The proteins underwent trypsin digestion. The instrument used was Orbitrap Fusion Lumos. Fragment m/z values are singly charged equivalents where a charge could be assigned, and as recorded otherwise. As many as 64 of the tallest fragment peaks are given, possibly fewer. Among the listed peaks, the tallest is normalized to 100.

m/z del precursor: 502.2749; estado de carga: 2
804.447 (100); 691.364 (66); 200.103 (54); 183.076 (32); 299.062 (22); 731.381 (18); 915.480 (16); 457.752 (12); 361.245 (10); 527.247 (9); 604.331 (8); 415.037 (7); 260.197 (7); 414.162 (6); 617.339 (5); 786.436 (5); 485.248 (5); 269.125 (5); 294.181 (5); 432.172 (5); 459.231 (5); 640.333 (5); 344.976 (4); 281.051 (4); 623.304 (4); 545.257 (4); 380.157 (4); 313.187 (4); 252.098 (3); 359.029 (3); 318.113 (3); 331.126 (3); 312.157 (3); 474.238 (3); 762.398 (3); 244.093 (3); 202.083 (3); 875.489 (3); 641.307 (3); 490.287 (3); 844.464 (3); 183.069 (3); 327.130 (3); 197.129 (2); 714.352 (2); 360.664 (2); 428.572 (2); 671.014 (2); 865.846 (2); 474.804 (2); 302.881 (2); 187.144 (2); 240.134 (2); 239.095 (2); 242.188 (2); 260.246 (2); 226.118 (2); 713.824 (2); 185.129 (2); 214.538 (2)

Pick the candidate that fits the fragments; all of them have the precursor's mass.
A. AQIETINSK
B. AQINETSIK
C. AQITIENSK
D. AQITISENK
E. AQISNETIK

Choose E, AQISNETIK. Per candidate, the matched b and y ions number 4 for A, 5 for B, 4 for C, 4 for D and 8 for E.

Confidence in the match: 99%
Explained peaks: b2-NH3 183.076, b2 200.103, int. SN 202.083, y2-H2O 242.188, int. NE 244.093, y2 260.197, b3 313.187, int. SNE 331.126, y3 361.245, int. SNET 432.172, y8-H2O 2+ 457.752, y4 490.287, y5 604.331, y6 691.364, y7-H2O 786.436, y7 804.447, y8-NH3 915.480